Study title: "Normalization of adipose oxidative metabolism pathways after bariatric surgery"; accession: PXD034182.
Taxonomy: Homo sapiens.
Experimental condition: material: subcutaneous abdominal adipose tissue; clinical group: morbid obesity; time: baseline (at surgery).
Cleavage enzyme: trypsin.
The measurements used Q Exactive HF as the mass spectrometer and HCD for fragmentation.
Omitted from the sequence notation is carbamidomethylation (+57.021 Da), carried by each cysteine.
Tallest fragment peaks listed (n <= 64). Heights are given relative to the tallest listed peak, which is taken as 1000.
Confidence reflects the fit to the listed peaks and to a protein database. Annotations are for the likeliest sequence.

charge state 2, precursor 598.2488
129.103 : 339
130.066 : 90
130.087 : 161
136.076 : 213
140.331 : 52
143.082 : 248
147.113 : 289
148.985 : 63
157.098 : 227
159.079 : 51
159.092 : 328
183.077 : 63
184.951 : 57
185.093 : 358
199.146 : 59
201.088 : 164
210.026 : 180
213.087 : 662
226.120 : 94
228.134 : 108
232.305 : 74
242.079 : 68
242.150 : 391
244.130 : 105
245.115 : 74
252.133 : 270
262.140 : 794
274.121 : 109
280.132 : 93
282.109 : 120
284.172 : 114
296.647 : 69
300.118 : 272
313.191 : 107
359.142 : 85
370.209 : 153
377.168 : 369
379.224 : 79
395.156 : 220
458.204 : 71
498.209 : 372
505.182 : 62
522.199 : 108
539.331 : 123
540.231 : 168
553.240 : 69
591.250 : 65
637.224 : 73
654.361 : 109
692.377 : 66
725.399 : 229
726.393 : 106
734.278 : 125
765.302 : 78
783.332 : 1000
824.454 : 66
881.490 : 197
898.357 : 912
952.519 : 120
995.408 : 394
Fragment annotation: y1 +K (147.113) | y2 +D (262.140) | y3 +D (377.168) | y4 +Y (540.231) | y6 +WG (783.332) | y7 +D (898.357) | y8 +P (995.408) | y8++ (498.209) | b2 +[+42.0106]-AS (201.088) | y1-H2O (129.103) | y1-NH3 (130.087) | y2-H2O (244.130) | y2-NH3 (245.115) | b2-H2O (183.077) | b3-H2O (280.132) | b4-H2O (395.156) | internal SP-CO (157.098) | internal SP (185.093) | internal PD (213.087) | internal SPD-H2O (282.109) | internal SPD (300.118) | internal DWGY (522.199) | internal PDWGYD (734.278) | Imm-Y (136.076) | Imm-W (159.092)
Rank 1: [+42.0106]-ASPDWGYDDK (almost certain, 99%)
Precursor error: +0.1 ppm | Matched intensity: 67% | Backbone bonds with an ion: 7 of 9 | Protein's organism: Homo sapiens | Precursor neutral mass: 1194.483 Da | Residues whose order the peaks leave open: A1-S2, W5-G6